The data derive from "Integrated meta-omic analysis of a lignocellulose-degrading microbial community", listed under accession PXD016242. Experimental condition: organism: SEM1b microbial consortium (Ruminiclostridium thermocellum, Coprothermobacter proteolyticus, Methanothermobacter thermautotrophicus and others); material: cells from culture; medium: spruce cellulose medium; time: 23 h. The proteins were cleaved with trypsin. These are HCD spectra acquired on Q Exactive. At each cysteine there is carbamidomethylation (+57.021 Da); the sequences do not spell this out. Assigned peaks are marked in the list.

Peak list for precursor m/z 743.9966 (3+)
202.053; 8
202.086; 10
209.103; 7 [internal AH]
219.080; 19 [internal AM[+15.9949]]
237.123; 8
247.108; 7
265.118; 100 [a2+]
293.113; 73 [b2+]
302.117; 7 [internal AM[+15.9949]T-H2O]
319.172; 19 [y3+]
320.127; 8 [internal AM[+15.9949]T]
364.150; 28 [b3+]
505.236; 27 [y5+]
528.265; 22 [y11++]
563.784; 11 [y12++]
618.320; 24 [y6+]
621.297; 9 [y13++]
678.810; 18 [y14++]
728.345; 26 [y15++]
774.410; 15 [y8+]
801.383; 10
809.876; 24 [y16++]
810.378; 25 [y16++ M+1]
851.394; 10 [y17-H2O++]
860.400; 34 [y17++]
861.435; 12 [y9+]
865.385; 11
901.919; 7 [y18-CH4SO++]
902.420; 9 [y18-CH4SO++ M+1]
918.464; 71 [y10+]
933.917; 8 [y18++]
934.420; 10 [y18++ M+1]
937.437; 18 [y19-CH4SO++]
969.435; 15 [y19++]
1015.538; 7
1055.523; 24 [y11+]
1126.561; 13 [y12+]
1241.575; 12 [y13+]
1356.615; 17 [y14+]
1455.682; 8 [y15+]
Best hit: YEAM[+15.9949]TYVDDAHGSGVLGESGR
Reliability: 99%
Modified residues: oxidation on M4 | Elemental formula: C93H140N26O36S | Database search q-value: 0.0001 | Protein: 8-amino-7-ketopelargonate synthase (SAMN05660923_01919, A0A1H2ZYZ6) | Location: 202-222 | Precursor neutral mass: 2228.968 Da | Order taken from the database: Y1-E2, G14-V15, G17-E18, S19-R21